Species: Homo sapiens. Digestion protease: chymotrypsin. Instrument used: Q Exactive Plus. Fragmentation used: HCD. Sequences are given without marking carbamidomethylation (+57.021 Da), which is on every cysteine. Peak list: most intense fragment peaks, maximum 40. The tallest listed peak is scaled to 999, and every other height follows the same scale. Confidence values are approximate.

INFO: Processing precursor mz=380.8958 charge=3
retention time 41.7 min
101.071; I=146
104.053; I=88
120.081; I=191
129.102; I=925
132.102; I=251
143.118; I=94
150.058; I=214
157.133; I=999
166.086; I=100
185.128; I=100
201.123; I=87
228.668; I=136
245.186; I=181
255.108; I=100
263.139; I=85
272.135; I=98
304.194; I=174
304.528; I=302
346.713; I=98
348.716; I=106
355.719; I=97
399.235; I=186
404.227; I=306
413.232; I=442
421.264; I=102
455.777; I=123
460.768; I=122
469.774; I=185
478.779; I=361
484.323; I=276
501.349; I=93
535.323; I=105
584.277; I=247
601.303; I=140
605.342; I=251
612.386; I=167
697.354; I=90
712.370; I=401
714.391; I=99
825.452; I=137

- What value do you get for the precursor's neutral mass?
  1139.666 Da, i.e. (m/z − 1.00728) × 3.

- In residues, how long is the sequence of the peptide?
  Number of residues: 10.

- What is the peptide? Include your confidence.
  AIDRPSQKLL
P(correct): 99%

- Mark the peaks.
  101.071 [imm Q], 132.102 [y1], 157.133 [a2], 185.128 [b2], 245.186 [y2], 421.264 [y7^2], 469.774 [y8-H2O^2], 478.779 [y8^2], 535.323 [y9^2]

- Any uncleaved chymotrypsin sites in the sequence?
  The missed-cleavage count is 1, with no cut after L9.

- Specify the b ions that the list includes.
  b2.

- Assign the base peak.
  m/z 157.133: a2, the first 2 residues (AI), charge 1+, minus CO.

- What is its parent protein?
  Alpha-tubulin N-acetyltransferase 1 (ATAT1, Q5SQI0), residues 155 to 164.